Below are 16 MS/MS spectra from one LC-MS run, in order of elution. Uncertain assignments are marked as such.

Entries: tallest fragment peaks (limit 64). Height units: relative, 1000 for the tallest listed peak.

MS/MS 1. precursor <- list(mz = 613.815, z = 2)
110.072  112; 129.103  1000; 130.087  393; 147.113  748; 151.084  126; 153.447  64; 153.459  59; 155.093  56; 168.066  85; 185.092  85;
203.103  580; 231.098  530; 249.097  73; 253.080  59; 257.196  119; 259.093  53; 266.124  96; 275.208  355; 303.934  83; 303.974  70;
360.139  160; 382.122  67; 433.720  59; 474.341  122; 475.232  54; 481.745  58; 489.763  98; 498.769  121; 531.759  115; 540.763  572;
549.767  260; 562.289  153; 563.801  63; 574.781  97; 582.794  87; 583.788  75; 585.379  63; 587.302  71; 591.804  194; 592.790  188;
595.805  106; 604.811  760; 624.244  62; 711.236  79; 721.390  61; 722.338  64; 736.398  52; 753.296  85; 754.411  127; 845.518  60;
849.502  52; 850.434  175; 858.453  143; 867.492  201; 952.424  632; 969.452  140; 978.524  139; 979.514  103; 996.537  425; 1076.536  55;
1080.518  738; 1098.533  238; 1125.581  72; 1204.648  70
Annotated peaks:
y1: 147.11
y2: 275.21
y4: 474.34
y6: 754.41
y7: 867.49
y8: 996.54
y8 2+: 498.77
y9: 1125.58
b2: 231.10
b3: 360.14
b5: 624.24
b6: 753.30
b8: 952.42
b9: 1080.52
b9 2+: 540.76
y1-H2O: 129.10
y1-NH3: 130.09
y2-H2O: 257.20
y5-H2O: 585.38
y6-H2O: 736.40
y8-H2O: 978.52
y8-NH3: 979.51
y8-H2O 2+: 489.76
b9-H2O 2+: 531.76
a2: 203.10
parent-H2O 2+: 604.81
int. EE: 259.09
Interpretation: TEELEEAKKK + a sodium ion in place of a proton (+21.982 Da) (site open)
Estimated confidence: strong
Neutral mass: 1225.615 Da

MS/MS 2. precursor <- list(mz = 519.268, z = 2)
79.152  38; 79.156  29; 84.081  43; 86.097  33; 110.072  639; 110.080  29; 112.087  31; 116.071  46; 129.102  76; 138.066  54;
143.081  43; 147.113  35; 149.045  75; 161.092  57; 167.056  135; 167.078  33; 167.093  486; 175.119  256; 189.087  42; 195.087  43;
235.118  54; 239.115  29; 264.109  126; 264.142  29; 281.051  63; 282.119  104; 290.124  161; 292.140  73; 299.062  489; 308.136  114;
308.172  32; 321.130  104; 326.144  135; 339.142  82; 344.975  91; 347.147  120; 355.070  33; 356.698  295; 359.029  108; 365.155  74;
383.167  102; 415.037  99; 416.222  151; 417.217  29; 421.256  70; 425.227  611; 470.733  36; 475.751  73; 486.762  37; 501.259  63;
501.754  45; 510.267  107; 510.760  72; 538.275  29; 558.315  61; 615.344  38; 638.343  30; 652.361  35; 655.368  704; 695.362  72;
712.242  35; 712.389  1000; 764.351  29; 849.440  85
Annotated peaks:
y1: 175.12
y3: 421.26
y4 2+: 308.17
y5: 712.39
y5 2+: 356.70
y6: 849.44
y6 2+: 425.23
y7 2+: 475.75
b2: 189.09
b3: 326.14
b6: 764.35
y5-NH3: 695.36
b3-H2O: 308.14
a2: 161.09
parent-H2O 2+: 510.27
int. HP: 235.12
int. TH: 239.12
int. PH[+57.0215]: 292.14
int. PH[+57.0215]FV: 538.28
imm. H: 110.07
imm. R-NH3: 112.09
Interpretation: STHPH[+57.0215]FVR
Estimated confidence: moderate
Neutral mass: 1036.521 Da

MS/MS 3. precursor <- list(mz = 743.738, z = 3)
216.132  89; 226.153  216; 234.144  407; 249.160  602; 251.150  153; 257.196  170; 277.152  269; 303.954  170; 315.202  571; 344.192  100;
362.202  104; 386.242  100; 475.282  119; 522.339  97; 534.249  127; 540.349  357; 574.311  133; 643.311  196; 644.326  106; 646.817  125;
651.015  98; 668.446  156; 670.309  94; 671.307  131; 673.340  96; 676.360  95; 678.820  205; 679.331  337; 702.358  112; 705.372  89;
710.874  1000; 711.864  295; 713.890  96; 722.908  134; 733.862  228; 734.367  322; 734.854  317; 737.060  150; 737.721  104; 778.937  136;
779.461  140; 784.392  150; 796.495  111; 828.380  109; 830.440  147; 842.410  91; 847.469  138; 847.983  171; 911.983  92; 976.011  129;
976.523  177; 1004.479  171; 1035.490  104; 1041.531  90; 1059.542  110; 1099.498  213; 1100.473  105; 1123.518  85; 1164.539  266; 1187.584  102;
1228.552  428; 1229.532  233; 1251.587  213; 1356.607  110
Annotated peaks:
y3: 315.20
y5: 540.35
y6: 668.45
y7: 796.50
y14 2+: 778.94
y15 2+: 847.47
y17 2+: 976.01
y17 3+: 651.02
y18 3+: 705.37
b2: 277.15
b4: 534.25
b5: 671.31
b6: 784.39
y7-NH3: 779.46
y13-NH3 2+: 713.89
a2: 249.16
a5: 643.31
parent-H2O 3+: 737.06
Interpretation: LYEQHLGKSNNFQKPKPAK with an M+2 precursor
Estimated confidence: moderate
Other candidates: LYEQHLGKSN[+0.9840]NFQKPKPAK with an M+1 precursor - very weak; LYEQHLGKSNN[+0.9840]FQKPKPAK with an M+1 precursor - very weak
Neutral mass: 2228.192 Da (M+2 peak)

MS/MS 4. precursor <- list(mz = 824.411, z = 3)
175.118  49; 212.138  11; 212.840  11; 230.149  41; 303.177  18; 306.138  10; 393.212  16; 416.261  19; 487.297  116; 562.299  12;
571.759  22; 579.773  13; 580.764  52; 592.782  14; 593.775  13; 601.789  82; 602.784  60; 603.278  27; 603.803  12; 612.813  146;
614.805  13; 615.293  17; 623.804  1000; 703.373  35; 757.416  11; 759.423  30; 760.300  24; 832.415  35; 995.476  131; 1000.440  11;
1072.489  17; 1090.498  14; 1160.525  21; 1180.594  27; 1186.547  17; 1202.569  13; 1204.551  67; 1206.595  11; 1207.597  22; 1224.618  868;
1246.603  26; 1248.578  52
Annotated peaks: no assignments
Interpretation: unassigned
Neutral mass: 2470.211 Da

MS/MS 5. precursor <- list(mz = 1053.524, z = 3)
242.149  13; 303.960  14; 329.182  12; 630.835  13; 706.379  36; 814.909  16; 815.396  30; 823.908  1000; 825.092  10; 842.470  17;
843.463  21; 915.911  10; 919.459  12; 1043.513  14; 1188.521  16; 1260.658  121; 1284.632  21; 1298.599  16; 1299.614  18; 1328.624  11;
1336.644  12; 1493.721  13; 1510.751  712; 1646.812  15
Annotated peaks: no assignments
Interpretation: unknown
Neutral mass: 3157.550 Da

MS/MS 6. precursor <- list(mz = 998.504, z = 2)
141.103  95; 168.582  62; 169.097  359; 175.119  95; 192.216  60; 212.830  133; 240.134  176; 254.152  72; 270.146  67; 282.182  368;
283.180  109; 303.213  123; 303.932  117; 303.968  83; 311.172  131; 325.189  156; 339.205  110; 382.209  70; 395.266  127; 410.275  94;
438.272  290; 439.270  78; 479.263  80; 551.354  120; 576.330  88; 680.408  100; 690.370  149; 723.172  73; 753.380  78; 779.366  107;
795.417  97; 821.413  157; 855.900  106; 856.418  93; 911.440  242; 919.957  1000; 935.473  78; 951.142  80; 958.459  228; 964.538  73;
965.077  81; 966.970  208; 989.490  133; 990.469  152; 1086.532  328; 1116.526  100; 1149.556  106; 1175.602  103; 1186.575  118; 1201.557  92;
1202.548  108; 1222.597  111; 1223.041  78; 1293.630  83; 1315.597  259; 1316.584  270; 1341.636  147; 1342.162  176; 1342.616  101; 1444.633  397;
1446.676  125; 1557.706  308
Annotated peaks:
y2: 303.21
y4: 576.33
y5: 690.37
y6: 821.41
y7: 958.46
y8: 1086.53
y9: 1201.56
y10: 1315.60
y11: 1444.63
y12: 1557.71
y12 2+: 779.37
y15 2+: 919.96
b3: 254.15
b4: 325.19
b5: 438.27
b6: 551.35
b7: 680.41
y15-NH3 2+: 911.44
a5: 410.28
parent-NH3 2+: 989.49
int. PA-CO: 141.10
int. PA: 169.10
int. PAL: 282.18
int. PALI: 395.27
Interpretation: GVPALIENDQHMNC[+57.0215]IRK with an M+1 precursor
Estimated confidence: very strong
Mods: carbamidomethylation on C14
Share of listed intensity explained: 57%
Cleavages seen: 13 of 16
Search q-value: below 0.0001
Neutral mass: 1994.993 Da (M+1 peak)
Order not fixed by the main ion series: G1-V2, C14-I15, R16-K17

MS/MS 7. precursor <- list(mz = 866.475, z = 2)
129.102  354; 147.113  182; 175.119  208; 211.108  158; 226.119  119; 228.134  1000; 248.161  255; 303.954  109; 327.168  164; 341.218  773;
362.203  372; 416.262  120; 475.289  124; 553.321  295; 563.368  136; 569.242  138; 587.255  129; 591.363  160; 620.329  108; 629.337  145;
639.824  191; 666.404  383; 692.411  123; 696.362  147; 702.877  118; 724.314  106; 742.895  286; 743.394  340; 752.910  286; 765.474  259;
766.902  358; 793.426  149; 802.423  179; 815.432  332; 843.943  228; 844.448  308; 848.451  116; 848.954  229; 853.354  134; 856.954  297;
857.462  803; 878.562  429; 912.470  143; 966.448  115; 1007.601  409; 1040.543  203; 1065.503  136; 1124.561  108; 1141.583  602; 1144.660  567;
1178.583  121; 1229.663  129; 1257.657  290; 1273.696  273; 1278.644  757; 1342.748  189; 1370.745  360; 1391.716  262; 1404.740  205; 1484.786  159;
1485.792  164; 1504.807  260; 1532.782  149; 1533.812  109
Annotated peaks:
y1: 175.12
y3: 416.26
y4: 553.32
y5: 666.40
y6: 765.47
y7: 878.56
a3: 228.13
Interpretation: TPGVM[+15.9949]DSFLVLHQLR with an M+3 precursor
Estimated confidence: moderate
Neutral mass: 1730.935 Da (M+3 peak)

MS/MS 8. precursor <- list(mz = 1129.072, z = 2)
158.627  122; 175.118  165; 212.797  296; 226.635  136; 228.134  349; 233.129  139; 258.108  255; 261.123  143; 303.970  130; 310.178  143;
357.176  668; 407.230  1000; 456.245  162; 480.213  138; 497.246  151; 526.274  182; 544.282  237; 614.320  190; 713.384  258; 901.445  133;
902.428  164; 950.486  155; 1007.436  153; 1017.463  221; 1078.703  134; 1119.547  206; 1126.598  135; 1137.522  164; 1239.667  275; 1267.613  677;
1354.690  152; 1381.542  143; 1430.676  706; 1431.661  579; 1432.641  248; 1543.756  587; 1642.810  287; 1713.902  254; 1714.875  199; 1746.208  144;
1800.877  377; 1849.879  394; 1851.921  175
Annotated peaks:
y2: 310.18
y3: 407.23
y4: 544.28
y7: 902.43
y8: 1017.46
y10: 1267.61
y11: 1430.68
y12: 1543.76
y13: 1642.81
y15: 1800.88
y16 2+: 950.49
b2: 228.13
b3: 357.18
b4: 456.25
b6: 614.32
b7: 713.38
b10: 1126.60
b11: 1239.67
b12: 1354.69
b16: 1849.88
y4-H2O: 526.27
parent-H2O 2+: 1119.55
int. PY-CO: 233.13
int. QE: 258.11
int. PY: 261.12
Interpretation: VQEVSAVLYHLDQTEHPYK with an M+1 precursor
Estimated confidence: very strong
Mods: none
Share of listed intensity explained: 70%
Cleavages seen: 13 of 18
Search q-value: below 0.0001
Neutral mass: 2256.129 Da (M+1 peak)
Order not fixed by the main ion series: V1-Q2, S5-A6, Q13-E15, Y18-K19

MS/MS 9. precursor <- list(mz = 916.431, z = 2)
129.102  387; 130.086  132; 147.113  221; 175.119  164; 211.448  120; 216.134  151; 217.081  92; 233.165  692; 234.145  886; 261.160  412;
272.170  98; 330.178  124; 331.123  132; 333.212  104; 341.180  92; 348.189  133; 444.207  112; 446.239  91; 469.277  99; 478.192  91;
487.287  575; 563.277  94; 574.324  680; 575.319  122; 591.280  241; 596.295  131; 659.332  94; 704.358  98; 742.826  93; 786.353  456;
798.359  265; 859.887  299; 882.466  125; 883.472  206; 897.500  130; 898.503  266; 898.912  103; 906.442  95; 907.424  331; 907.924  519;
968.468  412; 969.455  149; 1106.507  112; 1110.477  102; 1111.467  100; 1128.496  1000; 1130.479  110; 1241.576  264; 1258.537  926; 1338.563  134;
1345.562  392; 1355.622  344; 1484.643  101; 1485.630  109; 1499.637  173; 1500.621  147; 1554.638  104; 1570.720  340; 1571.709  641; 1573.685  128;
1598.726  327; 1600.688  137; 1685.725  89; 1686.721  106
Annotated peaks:
y1: 147.11
y2: 234.15
y3: 333.21
y5: 487.29
y6: 574.32
y8: 798.36
y10: 968.47
y11: 1128.50
y12: 1241.58
y13: 1355.62
y14: 1484.64
y14 2+: 742.83
y15: 1571.71
y15 2+: 786.35
y16 2+: 859.89
b2: 261.16
b3: 348.19
b5: 591.28
b6: 704.36
b11: 1258.54
b12: 1345.56
b14: 1499.64
b15: 1598.73
b16: 1685.73
y1-H2O: 129.10
y1-NH3: 130.09
y2-H2O: 216.13
y5-H2O: 469.28
y11-H2O: 1110.48
y11-NH3: 1111.47
b3-H2O: 330.18
a2: 233.17
a15: 1570.72
parent-H2O 2+: 907.42
parent-NH3 2+: 907.92
int. SE: 217.08
int. SEN: 331.12
int. SPGV: 341.18
int. SENI: 444.21
int. FSEN: 478.19
b16 isotope: 1686.72
Interpretation: IFSENIC[+57.0215]GLSDSPGVSK plus a sodium ion in place of a proton (+21.982 Da), site not determined
Estimated confidence: strong
Neutral mass: 1830.847 Da

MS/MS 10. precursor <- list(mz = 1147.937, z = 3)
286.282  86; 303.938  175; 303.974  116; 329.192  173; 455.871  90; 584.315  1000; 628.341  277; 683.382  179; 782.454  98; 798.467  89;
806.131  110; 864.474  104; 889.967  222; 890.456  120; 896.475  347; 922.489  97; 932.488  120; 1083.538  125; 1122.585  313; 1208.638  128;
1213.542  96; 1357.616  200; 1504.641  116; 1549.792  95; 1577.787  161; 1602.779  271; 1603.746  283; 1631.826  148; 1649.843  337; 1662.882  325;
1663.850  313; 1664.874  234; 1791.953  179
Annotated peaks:
y3: 329.19
y6: 584.32
y7: 683.38
y8: 782.45
y17: 1791.95
y17 2+: 896.48
b11: 1122.59
b16: 1649.84
b18 2+: 922.49
y17-CH4SO 2+: 864.47
b16-H2O: 1631.83
Interpretation: VLSANKHGLSDPSEITPPIQAQDM[+15.9949]IVVPSAPGR with an M+1 precursor
Estimated confidence: weak
Neutral mass: 3440.789 Da (M+1 peak)

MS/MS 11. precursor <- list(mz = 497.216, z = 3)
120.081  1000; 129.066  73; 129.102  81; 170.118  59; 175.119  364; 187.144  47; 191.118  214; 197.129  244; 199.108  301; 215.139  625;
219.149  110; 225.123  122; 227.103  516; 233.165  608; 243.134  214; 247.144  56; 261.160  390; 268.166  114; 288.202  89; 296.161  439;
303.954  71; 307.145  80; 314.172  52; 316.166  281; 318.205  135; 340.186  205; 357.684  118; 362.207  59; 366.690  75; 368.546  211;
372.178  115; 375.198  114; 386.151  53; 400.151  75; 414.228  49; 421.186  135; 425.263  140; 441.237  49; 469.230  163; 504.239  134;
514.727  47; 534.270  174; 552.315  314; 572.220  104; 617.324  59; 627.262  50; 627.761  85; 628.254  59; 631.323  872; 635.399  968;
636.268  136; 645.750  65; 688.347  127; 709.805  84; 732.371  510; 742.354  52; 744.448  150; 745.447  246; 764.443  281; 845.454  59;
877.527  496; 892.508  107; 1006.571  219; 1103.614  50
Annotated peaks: no assignments
Interpretation: no confident match
Neutral mass: 1488.626 Da

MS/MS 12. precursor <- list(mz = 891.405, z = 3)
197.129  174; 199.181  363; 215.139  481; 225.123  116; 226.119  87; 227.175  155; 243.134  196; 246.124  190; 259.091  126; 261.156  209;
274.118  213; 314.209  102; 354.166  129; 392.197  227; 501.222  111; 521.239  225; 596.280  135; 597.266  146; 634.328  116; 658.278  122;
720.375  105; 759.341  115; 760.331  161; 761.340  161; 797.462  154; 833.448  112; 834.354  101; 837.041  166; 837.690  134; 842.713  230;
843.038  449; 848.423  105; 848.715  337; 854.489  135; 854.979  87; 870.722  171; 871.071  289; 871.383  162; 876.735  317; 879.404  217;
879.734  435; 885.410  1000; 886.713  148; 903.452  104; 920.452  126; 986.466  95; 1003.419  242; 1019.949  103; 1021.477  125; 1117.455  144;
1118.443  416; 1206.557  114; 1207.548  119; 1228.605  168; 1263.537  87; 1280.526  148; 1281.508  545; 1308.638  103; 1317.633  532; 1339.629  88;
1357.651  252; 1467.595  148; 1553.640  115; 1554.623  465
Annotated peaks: no assignments
Interpretation: unidentified
Neutral mass: 2671.193 Da

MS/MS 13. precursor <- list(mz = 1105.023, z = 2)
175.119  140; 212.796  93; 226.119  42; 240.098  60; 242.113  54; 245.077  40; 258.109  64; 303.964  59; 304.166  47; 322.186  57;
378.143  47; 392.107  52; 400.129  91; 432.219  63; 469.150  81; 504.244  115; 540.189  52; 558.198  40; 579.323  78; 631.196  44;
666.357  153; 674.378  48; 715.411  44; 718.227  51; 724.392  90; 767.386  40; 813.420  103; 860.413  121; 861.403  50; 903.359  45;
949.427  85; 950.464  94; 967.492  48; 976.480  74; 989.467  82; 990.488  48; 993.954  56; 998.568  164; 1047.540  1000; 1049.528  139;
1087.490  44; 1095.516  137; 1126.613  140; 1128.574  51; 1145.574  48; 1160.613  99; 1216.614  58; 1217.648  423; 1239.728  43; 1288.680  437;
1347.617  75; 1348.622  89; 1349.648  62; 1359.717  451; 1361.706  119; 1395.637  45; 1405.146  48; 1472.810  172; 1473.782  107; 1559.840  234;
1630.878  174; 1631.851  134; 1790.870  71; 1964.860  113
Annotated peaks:
y1: 175.12
y2: 322.19
y5: 579.32
y6: 666.36
y7: 813.42
y9: 1047.54
y10: 1160.61
y11: 1217.65
y12: 1288.68
y13: 1359.72
y14: 1472.81
y15: 1559.84
y16: 1630.88
y17: 1790.87
b2: 258.11
b13: 1395.64
b2-H2O: 240.10
b3-H2O: 400.13
b5-H2O: 631.20
b6-H2O: 718.23
parent-H2O 2+: 1095.52
int. C[+57.0215]C[+57.0215]A: 392.11
Interpretation: EQC[+57.0215]C[+57.0215]ASLAAGLPHFSSGLFR with an M+1 precursor
Estimated confidence: very strong
Mods: carbamidomethylation on C3 and carbamidomethylation on C4
Share of listed intensity explained: 57%
Cleavages seen: 15 of 19
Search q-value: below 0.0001
Neutral mass: 2208.031 Da (M+1 peak)
Order not fixed by the main ion series: E1-Q2, P12-H13, S16-L18

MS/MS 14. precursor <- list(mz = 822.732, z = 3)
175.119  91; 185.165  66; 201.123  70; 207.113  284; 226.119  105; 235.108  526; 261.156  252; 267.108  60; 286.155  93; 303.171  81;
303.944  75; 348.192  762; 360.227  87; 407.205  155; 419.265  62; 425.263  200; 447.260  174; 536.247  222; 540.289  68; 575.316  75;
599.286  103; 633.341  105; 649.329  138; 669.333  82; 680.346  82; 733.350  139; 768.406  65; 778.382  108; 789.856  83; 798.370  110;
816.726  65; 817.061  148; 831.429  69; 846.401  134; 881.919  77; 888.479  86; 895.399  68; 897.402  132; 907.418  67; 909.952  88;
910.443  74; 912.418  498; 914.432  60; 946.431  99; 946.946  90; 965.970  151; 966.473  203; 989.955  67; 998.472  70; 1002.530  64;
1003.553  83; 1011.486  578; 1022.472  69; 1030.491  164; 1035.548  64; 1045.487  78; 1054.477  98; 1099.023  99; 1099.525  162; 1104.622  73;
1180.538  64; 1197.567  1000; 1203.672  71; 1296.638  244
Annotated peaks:
y2: 261.16
y3: 360.23
y5: 575.32
y8: 888.48
y12 2+: 680.35
y17 2+: 965.97
y18 2+: 1030.49
y19 2+: 1099.02
b3: 407.21
b4: 536.25
b5: 649.33
b6: 778.38
b7: 907.42
b13 2+: 789.86
b14 2+: 846.40
b15 2+: 881.92
b16 2+: 946.43
b17 2+: 989.96
parent-H2O 3+: 816.73
parent-NH3 3+: 817.06
y17 2+ isotope: 966.47
y19 2+ isotope: 1099.53
Interpretation: [+27.9949]-IQHELEEAEERADIAESQVNK
Estimated confidence: weak
Other candidates: [+27.9949]-LQHELEEAEERADIAESQVNK - weak
Neutral mass: 2465.174 Da

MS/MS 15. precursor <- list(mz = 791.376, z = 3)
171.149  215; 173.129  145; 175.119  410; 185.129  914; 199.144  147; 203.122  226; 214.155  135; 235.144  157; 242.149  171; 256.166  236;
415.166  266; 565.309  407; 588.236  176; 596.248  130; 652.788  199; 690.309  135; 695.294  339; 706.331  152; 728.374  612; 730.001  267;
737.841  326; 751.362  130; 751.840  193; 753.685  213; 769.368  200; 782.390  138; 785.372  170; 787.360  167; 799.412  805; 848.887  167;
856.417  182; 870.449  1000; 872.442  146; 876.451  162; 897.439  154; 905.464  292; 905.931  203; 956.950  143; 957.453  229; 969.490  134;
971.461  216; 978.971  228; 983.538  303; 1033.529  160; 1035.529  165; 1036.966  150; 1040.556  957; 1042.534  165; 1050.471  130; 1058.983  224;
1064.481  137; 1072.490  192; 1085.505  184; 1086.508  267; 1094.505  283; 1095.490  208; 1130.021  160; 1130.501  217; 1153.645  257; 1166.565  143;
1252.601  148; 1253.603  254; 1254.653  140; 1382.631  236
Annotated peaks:
y1: 175.12
y5: 565.31
y6: 728.37
y7: 799.41
y8: 870.45
y9: 983.54
y10: 1040.56
y11: 1153.65
y16 2+: 848.89
y18 2+: 978.97
y19 2+: 1058.98
y20 2+: 1094.51
y20 3+: 730.00
y21 2+: 1130.02
y21 3+: 753.69
b2: 185.13
b3: 256.17
y7-NH3: 782.39
y19-NH3 2+: 1050.47
y20-H2O 2+: 1085.51
parent-H2O 3+: 785.37
int. GLA: 242.15
Interpretation: LAAC[+57.0215]FLDSMATLGLAAYGYGIR with a calcium ion in place of two protons (+37.947 Da) (unlocalised)
Estimated confidence: strong
Neutral mass: 2371.106 Da

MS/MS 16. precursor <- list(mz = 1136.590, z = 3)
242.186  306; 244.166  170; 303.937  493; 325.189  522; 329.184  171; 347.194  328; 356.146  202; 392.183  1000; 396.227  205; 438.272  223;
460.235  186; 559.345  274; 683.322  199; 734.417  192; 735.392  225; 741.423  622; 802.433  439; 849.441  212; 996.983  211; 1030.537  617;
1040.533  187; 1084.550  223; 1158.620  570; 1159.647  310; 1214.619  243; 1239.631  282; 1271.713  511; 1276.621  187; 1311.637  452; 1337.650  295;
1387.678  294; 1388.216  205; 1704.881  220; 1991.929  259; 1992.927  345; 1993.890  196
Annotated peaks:
y3: 347.19
y5: 559.35
y8: 802.43
y10: 1030.54
y11: 1158.62
y12: 1271.71
y20 2+: 1084.55
y25 2+: 1387.68
b3: 392.18
b6: 734.42
b7: 849.44
b10: 1239.63
y3-H2O: 329.18
b11-NH3: 1337.65
int. LK: 242.19
Interpretation: DLYLKTDNYIN[+0.9840]GEYFATIIKEVGADLVEAK with an M+1 precursor
Estimated confidence: weak
Other candidates: DLYLKTDNYINGEYFATIIKEVGADLVEAK with an M+2 precursor - very weak
Neutral mass: 3406.748 Da (M+1 peak)

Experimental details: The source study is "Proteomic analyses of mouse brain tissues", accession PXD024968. Derived from Mus musculus. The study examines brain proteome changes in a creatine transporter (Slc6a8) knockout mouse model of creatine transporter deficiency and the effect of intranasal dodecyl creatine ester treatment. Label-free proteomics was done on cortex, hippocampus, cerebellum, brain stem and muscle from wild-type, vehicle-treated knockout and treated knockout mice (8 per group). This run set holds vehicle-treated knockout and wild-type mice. Proteins were proteolysed with trypsin. MS/MS on Q Exactive HF, fragmentation by HCD.